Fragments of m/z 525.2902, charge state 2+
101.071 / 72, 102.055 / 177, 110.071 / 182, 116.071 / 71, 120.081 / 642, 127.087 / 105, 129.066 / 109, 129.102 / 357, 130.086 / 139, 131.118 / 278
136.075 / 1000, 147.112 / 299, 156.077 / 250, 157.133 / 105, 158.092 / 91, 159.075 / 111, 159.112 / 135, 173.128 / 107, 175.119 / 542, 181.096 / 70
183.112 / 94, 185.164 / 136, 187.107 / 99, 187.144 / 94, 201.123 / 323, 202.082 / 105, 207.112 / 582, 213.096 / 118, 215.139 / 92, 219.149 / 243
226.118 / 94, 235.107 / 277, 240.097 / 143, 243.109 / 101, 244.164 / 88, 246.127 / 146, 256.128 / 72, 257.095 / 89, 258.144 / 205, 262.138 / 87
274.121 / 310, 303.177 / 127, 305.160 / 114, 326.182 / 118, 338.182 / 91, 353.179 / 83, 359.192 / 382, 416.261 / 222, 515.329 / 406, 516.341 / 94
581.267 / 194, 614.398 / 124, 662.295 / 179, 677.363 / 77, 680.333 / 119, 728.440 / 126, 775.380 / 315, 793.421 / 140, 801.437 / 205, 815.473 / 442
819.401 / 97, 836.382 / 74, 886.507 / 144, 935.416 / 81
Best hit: YASNVVIQR
Confidence in the match: very strong
Mods: none
Chemical formula: C46H76N14O14
Monoisotopic mass: 1048.5665 Da
Intensity explained: 34%
Precursor neutral mass: 1048.566 Da
Fragment ions: 175.119 = y1 +R; 303.177 = y2 +Q; 416.261 = y3 +I; 515.329 = y4 +V; 614.398 = y5 +V; 728.440 = y6 +N; 815.473 = y7 +S; 886.507 = y8 +A; 235.107 = b2 +YA; 158.092 = y1-17; 207.112 = a2; 101.071 = Q immonium; 136.075 = Y immonium

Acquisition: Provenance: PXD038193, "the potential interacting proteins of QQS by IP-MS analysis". The analysed material came from Arabidopsis thaliana. Experimental condition: material: anthers; time: flower stage 12-15; genotype: QQS overexpression (35S:QQS-GFP); extract: anti-GFP immunoprecipitation. The sample was digested using trypsin. The instrument in this experiment was LTQ; ions were fragmented by HCD.